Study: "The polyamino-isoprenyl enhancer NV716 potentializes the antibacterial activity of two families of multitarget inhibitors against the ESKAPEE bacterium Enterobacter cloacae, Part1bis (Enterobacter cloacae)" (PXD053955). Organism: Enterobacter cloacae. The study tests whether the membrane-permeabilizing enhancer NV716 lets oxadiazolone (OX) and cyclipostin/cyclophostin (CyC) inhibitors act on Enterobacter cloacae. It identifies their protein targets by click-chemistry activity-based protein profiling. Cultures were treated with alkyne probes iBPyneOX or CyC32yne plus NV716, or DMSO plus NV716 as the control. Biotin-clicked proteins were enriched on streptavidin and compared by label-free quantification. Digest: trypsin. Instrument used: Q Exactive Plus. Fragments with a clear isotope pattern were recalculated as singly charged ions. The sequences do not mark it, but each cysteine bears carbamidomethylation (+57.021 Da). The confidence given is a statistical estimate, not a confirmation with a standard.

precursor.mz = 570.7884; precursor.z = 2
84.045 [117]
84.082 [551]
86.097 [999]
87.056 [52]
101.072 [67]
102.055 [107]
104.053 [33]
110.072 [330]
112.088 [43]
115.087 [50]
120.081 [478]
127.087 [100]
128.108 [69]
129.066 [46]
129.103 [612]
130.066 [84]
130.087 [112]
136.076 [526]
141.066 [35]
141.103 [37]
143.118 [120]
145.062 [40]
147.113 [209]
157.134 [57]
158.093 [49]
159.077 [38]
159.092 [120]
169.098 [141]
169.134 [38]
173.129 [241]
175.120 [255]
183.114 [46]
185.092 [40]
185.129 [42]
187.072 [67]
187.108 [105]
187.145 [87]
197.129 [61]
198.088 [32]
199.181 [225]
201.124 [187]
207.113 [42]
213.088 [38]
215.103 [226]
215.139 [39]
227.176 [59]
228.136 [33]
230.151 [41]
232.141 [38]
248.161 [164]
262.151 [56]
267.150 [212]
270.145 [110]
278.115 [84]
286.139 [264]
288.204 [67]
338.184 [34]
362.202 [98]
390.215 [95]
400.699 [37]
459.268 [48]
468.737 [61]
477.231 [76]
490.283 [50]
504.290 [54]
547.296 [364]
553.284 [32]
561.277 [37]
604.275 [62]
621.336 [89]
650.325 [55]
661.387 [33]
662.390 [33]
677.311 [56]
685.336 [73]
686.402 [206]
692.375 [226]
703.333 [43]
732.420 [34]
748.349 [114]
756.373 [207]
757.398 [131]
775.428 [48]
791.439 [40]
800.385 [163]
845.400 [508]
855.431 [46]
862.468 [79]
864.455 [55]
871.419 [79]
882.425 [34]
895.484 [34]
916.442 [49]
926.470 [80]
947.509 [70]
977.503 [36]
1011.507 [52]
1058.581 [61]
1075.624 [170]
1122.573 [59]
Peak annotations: {"imm(L/I)": 86.10, "imm(M)": 104.05, "imm(R-NH3)": 112.09, "imm(Y)": 136.08, "y(1)-NH3": 158.09, "y(1)": 175.12, "a(2)": 187.11, "b(2)": 215.10, "b(3)": 286.14, "y(2)": 338.18, "y(5)-CH4SO": 621.34, "y(5)": 685.34, "y(6)-CH4SO": 692.38, "y(6)": 756.37, "y(7)-CH4SO": 791.44, "y(7)": 855.43, "y(8)": 926.47, "y(9)-CH4SO": 977.50}
Best candidate: VDAVASM[Oxidation]IYR 99%
Elemental formula: C49H81N13O16S | Theoretical neutral mass: 1139.5645 Da | Precursor error: -2.0 ppm | Cleavages seen: 6 of 9 | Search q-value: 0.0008 | Neutral mass: 1139.562 Da | Residues the ladder does not order: V1-D2, S6-I8